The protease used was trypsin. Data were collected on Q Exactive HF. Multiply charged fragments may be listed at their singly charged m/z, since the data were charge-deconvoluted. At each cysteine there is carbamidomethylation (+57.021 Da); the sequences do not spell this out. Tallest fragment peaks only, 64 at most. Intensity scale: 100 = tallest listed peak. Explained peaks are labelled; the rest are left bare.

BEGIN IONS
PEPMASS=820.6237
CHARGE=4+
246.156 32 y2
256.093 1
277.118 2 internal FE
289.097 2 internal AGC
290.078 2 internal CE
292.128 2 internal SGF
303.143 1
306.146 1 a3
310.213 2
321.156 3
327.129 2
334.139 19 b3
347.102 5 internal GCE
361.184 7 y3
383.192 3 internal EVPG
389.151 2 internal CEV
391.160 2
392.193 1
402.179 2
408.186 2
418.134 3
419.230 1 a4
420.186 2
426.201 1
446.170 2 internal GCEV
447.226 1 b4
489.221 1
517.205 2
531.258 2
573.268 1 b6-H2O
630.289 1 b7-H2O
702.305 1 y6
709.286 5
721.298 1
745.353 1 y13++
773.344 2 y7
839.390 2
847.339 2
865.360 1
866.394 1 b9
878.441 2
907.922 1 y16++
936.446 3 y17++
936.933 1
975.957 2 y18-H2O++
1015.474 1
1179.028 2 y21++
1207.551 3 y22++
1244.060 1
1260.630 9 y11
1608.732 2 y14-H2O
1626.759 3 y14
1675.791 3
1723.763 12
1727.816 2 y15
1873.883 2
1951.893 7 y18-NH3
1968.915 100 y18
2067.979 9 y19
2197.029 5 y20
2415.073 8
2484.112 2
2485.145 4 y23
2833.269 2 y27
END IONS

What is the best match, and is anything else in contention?
GFEIGSGFAGCEVPGSTHNDAFIRAPEDDAR
P(correct): 0.99

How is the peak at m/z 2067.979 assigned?
The signal at m/z 2067.979 corresponds to y19, namely the last 19 residues (VPGSTHNDAFIRAPEDDAR), charge 1+.

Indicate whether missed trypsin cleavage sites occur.
The missed-cleavage count is 1, with no cut after R24.